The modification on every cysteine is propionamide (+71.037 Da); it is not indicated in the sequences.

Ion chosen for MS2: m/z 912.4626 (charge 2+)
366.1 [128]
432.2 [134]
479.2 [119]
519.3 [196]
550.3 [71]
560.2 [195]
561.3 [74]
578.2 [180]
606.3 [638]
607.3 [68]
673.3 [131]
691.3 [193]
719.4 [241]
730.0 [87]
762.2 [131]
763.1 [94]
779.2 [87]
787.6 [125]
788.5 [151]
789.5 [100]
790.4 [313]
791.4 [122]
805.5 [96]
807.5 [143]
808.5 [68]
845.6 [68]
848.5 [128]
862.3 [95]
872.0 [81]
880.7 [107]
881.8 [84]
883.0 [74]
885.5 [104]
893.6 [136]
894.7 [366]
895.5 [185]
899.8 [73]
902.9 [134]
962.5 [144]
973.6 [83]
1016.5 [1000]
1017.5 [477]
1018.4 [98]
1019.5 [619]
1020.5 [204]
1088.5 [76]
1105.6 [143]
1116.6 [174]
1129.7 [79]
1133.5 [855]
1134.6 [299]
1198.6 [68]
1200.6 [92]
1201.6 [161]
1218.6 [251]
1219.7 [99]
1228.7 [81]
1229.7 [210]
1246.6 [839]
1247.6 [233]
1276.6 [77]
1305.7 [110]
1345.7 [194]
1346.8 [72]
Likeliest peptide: SYDLVLNGNEISSGSIR
Reliability: 99%
Other possibilities: none close
Elemental formula: C77H126N22O29
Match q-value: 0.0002
Assignments:
- b3, 366.1
- y4, 432.2
- b4, 479.2
- y5, 519.3
- a5, 550.3
- b5-H2O, 560.2
- b5, 578.2
- y6, 606.3
- y6 13C, 607.3
- b6-H2O, 673.3
- b6, 691.3
- y7, 719.4
- y14++, 730.0
- y15++, 787.6
- b7, 805.5
- b8-NH3, 845.6
- y8, 848.5
- b8, 862.3
- y9, 962.5
- y10, 1019.5
- y10 13C, 1020.5
- b10-NH3, 1088.5
- b10, 1105.6
- y11, 1133.5
- y11 13C, 1134.6
- b11-H2O, 1200.6
- b11-NH3, 1201.6
- b11, 1218.6
- b11 13C, 1219.7
- y12, 1246.6
- y12 13C, 1247.6
- b12, 1305.7
- y13, 1345.7
- y13 13C, 1346.8

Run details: The peptides result from digestion with trypsin. Measured on LTQ Orbitrap Velos (CID). MS2 resolution: low (0.5 m/z tolerance).